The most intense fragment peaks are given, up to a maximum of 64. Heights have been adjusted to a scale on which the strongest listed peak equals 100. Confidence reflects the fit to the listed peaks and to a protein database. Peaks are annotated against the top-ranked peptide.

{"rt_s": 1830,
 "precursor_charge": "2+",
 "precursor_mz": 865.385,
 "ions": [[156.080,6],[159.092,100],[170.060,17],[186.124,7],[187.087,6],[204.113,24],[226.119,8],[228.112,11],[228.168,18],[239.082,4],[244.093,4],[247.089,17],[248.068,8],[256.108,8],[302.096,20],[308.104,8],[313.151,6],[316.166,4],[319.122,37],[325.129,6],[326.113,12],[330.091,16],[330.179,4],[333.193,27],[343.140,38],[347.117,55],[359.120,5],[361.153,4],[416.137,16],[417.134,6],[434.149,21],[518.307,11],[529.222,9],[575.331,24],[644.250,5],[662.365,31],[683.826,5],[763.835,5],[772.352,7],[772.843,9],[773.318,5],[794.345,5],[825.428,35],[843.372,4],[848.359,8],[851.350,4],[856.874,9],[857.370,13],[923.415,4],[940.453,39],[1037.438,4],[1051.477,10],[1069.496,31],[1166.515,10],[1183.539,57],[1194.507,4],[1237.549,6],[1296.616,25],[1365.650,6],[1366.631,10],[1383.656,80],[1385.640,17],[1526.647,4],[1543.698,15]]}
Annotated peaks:
immonium W	159.092
internal NE	244.093
y2-NH3	316.166
a2	319.122
internal SGK(cam)	330.179
y2	333.193
b2	347.117
internal NED	359.120
internal C(cam)SL	361.153
b3-H2O	416.137
b3	434.149
y3	518.307
b4-H2O	529.222
y4	575.331
b5-NH3	644.250
y5	662.365
y11-NH3²⁺	683.826
y12-NH3²⁺	763.835
y12²⁺	772.352
y6	825.428
prec-NH3²⁺	856.874
prec-NH3²⁺+i	857.370
y7	940.453
y8-H2O	1051.477
y8	1069.496
y9-NH3	1166.515
y9	1183.539
y10	1296.616
y11-H2O	1365.650
y11-NH3	1366.631
y11	1383.656
y12-NH3	1526.647
y12	1543.698
Best hit: WC(cam)SLNEDYSGK(cam)WK, probability 90%
Chemical formula: C77H108N20O24S
Monoisotopic mass: 1728.7566 Da
Cleavages seen: 11 of 12
Protein match: Fibronectin type-II domain-containing protein (A0A3Q2I719)
Organism: Equus caballus
Neutral mass: 1728.755 Da
Order not shown by the fragments: W12-K13

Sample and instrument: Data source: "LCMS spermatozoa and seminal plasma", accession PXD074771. In terms of species, the sample is from Equus caballus. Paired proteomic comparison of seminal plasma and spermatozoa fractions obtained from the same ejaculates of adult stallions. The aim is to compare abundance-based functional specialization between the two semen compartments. Ejaculates separated into seminal plasma and sperm pellet; proteins digested and analysed by Vanquish nanoLC with Orbitrap Exploris 240 in DDA mode; Sequest HT search against horse UniProt proteome, 1% FDR. Recorded for this sample: material: spermatozoa (semen pellet). Protease used: trypsin. Frag. method: HCD.